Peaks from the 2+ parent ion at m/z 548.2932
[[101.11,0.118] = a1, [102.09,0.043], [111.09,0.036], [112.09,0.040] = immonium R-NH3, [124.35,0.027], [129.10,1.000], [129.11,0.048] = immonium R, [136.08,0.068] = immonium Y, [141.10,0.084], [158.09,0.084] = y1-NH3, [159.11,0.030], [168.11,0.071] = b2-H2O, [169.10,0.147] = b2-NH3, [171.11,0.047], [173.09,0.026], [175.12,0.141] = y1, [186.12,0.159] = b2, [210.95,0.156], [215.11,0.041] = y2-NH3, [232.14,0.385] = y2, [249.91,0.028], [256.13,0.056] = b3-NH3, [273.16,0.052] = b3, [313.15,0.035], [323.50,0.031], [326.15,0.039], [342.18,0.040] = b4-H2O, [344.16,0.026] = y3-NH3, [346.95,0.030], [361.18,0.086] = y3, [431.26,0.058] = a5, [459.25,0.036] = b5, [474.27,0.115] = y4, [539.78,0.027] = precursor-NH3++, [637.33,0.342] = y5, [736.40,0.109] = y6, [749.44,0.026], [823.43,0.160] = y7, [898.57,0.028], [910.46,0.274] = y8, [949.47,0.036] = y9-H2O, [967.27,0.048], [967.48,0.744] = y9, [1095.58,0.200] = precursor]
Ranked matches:
* KGSSVYIEGR (0.99)
Mods: none; Chemical formula: C47H78N14O16; Precursor mass error: -0.2 ppm; Bonds covered: 9 of 9; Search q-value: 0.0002; Source protein: Single-stranded DNA-binding protein (ssb, P59927); Protein positions: 72-81; Order not fixed by the main ion series: none

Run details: Taxon: Cupriavidus necator H16. Experimental condition: strain: Re2058/pCB113 (derived from H16); material: promoter pull-down eluate from crude protein extract; medium: mineral salts medium with canola oil and urea; treatment: promoter DNA pull-down. Proteins were digested with trypsin. The experiment used Q Exactive HF as its mass spectrometer. Where isotope peaks gave a fragment's charge, it was converted to its singly charged m/z.